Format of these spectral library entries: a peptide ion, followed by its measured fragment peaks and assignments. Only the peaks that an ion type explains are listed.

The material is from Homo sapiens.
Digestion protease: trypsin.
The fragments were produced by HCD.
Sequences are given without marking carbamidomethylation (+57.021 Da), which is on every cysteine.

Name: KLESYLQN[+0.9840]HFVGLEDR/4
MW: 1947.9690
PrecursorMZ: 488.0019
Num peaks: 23
110.072 14 immonium H
120.082 17 immonium F
136.076 80 immonium Y
175.120 35 y1+
247.145 12 internal FV
290.147 33 y2+
380.146 8 internal ESY
419.190 28 y3+
440.253 19 b4-H2O+
458.263 26 b4+
532.277 9 y4+
535.260 13 y9-H2O++
544.267 14 y9++
589.296 83 y5+
593.334 16 a5+
599.289 54 y10-H2O++
599.784 86 y10-NH3++
603.316 28 b5-H2O+
608.292 13 y10++
621.328 100 b5+
688.365 55 y6+
835.434 73 y7+
1087.521 10 y9+
Posterior probability: 98%

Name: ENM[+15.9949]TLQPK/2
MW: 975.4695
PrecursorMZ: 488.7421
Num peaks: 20
70.066 28 immonium P
84.045 21 immonium E-H2O
84.081 18 immonium K-NH3
86.097 9 immonium L/I
102.055 15 a1+
129.102 20 y1-H2O+
147.113 15 y1+
226.082 13 b2-H2O+
226.154 11 y2-H2O+
244.166 100 y2+
354.215 11 y3-H2O+
355.197 13 y3-NH3+
358.196 10 y6-H2O++
372.225 11 y3+
373.119 13 b3-H2O+
474.164 9 b4-H2O+
485.309 17 y4+
568.346 12 y5-H2O+
586.355 28 y5+
733.392 9 y6+
Posterior probability: 99%

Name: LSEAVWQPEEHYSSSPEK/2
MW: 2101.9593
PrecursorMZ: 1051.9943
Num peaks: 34
136.076 3 immonium Y
159.092 3 immonium W
201.087 3 internal EA
201.124 7 b2+
288.121 7 internal SEA
312.155 3 b3-H2O+
315.145 9 internal WQ
330.163 5 b3+
373.208 11 y3+
383.195 3 b4-H2O+
387.187 9 internal SEAV
401.203 25 b4+
472.276 8 a5+
482.263 8 b5-H2O+
500.269 19 b5+
634.310 8 y6+
668.341 3 b6-H2O+
686.352 12 b6+
700.796 3 y12-NH3++
786.411 2 a7+
796.391 4 b7-H2O+
797.378 7 y7+
802.355 7 y13++
814.405 12 b7+
934.423 3 y8+
1043.475 7 precursor-NH3++
1063.484 3 y9+
1064.486 3 y9+ isotope
1289.564 100 y11+
1399.600 3 y12-H2O+
1400.592 16 y12-NH3+
1417.634 12 y12+
1603.698 29 y13+
1702.777 3 y14+
Posterior probability: 99%